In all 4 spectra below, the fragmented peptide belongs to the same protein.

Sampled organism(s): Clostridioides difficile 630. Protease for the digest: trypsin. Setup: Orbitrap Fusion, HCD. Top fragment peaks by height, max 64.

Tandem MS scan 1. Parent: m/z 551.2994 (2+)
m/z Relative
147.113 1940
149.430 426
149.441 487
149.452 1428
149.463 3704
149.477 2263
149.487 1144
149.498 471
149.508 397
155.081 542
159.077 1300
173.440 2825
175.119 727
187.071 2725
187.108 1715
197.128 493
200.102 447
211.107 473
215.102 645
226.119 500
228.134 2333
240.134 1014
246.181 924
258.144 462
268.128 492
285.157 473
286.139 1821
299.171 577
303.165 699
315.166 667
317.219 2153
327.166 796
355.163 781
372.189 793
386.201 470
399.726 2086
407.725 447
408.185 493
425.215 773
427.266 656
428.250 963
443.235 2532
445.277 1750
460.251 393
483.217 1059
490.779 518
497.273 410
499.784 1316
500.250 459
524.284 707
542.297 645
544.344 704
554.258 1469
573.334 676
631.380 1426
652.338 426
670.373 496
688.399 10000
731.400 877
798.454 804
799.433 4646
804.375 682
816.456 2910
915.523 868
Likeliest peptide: ADVQGSVQAVK - very strong, 99%
Assignments:
688.399 → y7
799.433 → y8-NH3
816.456 → y8
187.071 → b2
228.134 → int. VQ
317.219 → y3
399.726 → y8-H2O(2+)
147.113 → y1
286.139 → b3
445.277 → y4
187.108 → int. SV
631.380 → y6
159.077 → a2
428.250 → y4-NH3
246.181 → y2
915.523 → y9
798.454 → y8-H2O
372.189 → int. VQGS
544.344 → y5
315.166 → int. SVQ
427.266 → y4-H2O
542.297 → precursor-H2O(2+)
215.102 → int. DV
299.171 → int. VQA
268.128 → b3-H2O
285.157 → int. VQG
386.201 → int. SVQA
258.144 → a3
200.102 → int. QA

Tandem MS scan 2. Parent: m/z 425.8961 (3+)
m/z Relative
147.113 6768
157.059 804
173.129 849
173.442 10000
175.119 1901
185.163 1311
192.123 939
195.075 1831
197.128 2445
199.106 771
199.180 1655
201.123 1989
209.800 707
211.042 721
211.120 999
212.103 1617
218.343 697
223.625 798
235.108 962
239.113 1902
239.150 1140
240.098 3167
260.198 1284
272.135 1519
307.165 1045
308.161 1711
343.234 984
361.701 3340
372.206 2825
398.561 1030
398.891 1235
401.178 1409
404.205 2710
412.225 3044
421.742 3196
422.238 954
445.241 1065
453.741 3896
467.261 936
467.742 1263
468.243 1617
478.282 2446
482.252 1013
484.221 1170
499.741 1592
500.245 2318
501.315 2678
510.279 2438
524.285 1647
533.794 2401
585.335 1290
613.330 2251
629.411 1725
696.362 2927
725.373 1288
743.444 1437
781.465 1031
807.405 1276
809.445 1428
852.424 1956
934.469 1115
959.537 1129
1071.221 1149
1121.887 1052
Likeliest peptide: QQIVRDEM(ox)LK - very strong, 98%
Assignments:
147.113 → y1
453.741 → y7(2+)
361.701 → b6-H2O(2+)
421.742 → y7-CH4SO(2+)
240.098 → b2-NH3
372.206 → y6-CH4SO(2+)
404.205 → y6(2+)
478.282 → y8-CH4SO(2+)
510.279 → y8(2+)
500.245 → int. VRDE
852.424 → b7-NH3
239.113 → b2-H2O
499.741 → b8-H2O(2+)
401.178 → int. RDE
260.198 → y2
807.405 → y6
343.234 → y3-CH4SO

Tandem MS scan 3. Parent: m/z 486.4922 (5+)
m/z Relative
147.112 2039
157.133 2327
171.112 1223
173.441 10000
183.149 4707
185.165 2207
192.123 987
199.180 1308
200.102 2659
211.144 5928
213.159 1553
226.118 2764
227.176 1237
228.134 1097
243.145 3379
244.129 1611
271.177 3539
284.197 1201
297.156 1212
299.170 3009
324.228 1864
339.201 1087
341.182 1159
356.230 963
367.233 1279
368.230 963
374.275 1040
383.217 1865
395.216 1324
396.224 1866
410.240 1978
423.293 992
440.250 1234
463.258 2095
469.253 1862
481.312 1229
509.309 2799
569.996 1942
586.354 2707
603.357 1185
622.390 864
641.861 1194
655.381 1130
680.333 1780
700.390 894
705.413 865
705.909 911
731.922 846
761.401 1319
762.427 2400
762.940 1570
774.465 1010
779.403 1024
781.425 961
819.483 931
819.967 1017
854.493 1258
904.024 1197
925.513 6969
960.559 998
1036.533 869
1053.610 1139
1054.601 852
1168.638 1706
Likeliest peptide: AAGVPLIVAINKIDKPGANPDKVK - very strong, 99%
Assignments:
925.513 → y9
271.177 → a4
299.170 → b4
509.309 → b6
226.118 → int. PGA
586.354 → y5
200.102 → b3
762.427 → y14(2+)
463.258 → y9(2+)
147.112 → y1
569.996 → y16(3+)
396.224 → b5
324.228 → int. PLI
1168.638 → y11
367.233 → int. GVPL
854.493 → y16(2+)
440.250 → int. PDKV
481.312 → a6
284.197 → int. IVA
904.024 → y17(2+)
341.182 → int. DKP
1053.610 → y10
228.134 → int. AGV
374.275 → y3
960.559 → y18(2+)
423.293 → int. VPLI
356.230 → int. INK
368.230 → a5
705.909 → y13(2+) 13C
700.390 → y6
705.413 → y13(2+)
622.390 → b7

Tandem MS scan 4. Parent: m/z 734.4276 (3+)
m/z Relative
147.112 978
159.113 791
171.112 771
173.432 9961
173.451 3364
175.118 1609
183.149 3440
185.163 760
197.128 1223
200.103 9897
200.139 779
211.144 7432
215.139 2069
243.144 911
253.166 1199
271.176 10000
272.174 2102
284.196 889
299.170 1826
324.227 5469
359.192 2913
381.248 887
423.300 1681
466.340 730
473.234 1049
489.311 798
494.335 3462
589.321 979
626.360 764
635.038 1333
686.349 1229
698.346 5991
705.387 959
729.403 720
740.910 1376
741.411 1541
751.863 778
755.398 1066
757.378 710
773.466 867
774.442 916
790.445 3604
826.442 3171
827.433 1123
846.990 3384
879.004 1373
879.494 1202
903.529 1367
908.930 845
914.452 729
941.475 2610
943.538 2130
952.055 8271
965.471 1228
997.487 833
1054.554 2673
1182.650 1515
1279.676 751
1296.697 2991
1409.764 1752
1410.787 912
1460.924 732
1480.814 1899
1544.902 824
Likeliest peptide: AAGVPLIVAINKIDKPGANPDK - very strong, 99%
Assignments:
271.176 → a4
200.103 → b3
952.055 → y18(2+)
211.144 → int. PL
698.346 → y7
324.227 → int. PLI
790.445 → y15(2+)
494.335 → int. PLIVA
183.149 → int. PL-CO
846.990 → y16(2+)
826.442 → y8
1296.697 → y12
359.192 → y3
1054.554 → y10
941.475 → y9
943.538 → y18-NH3(2+)
1480.814 → y14
299.170 → b4
1409.764 → y13
423.300 → int. VPLI
741.411 → y14(2+) 13C
1182.650 → y11
740.910 → y14(2+)
903.529 → y17(2+)
197.128 → int. VP
473.234 → y4
147.112 → y1
705.387 → y13(2+)
243.144 → int. NK
284.196 → int. IVA
171.112 → int. VA
1279.676 → y12-NH3

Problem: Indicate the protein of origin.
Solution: Translation initiation factor IF-2 (infB, Q18BH4).

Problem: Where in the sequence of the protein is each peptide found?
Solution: AAGVPLIVAINKIDKPGANPDK (245-266), AAGVPLIVAINKIDKPGANPDKVK (245-268), QQIVRDEMLK (415-424), ADVQGSVQAVK (452-462).

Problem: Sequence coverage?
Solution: 45 of 646 residues (7%).